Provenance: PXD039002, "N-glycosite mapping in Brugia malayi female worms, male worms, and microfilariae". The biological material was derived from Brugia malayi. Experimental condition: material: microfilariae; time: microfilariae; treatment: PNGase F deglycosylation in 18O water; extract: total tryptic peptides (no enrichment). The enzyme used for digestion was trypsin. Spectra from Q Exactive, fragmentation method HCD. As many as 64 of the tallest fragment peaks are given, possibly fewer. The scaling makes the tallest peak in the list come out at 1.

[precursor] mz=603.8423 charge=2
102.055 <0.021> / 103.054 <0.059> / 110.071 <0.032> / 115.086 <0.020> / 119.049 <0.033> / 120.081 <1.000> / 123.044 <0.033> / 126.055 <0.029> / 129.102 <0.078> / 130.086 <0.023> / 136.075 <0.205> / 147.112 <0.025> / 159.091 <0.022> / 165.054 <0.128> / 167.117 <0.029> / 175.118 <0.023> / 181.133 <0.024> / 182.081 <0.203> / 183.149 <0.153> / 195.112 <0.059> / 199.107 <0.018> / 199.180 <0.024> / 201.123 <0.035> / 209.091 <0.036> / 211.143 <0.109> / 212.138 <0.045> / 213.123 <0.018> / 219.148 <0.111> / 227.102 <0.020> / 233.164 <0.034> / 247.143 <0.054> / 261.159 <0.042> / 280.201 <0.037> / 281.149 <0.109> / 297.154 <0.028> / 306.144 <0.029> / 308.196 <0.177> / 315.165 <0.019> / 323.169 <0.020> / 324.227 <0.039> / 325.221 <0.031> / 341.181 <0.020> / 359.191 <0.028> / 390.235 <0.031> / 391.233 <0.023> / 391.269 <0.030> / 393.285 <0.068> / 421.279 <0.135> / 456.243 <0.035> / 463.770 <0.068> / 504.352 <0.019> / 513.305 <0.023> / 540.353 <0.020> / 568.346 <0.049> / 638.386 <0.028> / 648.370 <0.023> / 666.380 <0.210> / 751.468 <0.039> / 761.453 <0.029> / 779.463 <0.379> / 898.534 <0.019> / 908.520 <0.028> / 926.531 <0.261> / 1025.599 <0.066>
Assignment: KTEPPIIFVY
Assignment confidence: 0.99
Formula: C60H91N11O15
Precursor error: +0.4 ppm
Matched intensity: 81%
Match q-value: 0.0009
Annotated peaks: {"imm E": 102.055, "imm F": 120.081, "imm Y": 136.075, "internal PP-CO": 167.117, "y1": 182.081, "internal PI-CO": 183.149, "internal PP": 195.112, "internal EP-CO": 199.107, "internal EP-H2O": 209.091, "internal PI": 211.143, "b2-H2O": 212.138, "b2-NH3": 213.123, "internal FV-CO": 219.148, "internal EP": 227.102, "internal IF-CO": 233.164, "internal FV": 247.143, "internal IF": 261.159, "y2": 281.149, "internal PPI": 308.196, "internal PII": 324.227, "b3-H2O": 341.181, "b3": 359.191, "b7++": 390.235, "internal PPII": 421.279, "b4": 456.243, "b8++": 463.770, "b9++": 513.305, "internal PPIIF": 568.346, "a6": 638.386, "b6-H2O": 648.370, "b6": 666.380, "a7": 751.468, "b7-H2O": 761.453, "b7": 779.463, "a8": 898.534, "b8-H2O": 908.520, "b8": 926.531, "b9": 1025.599}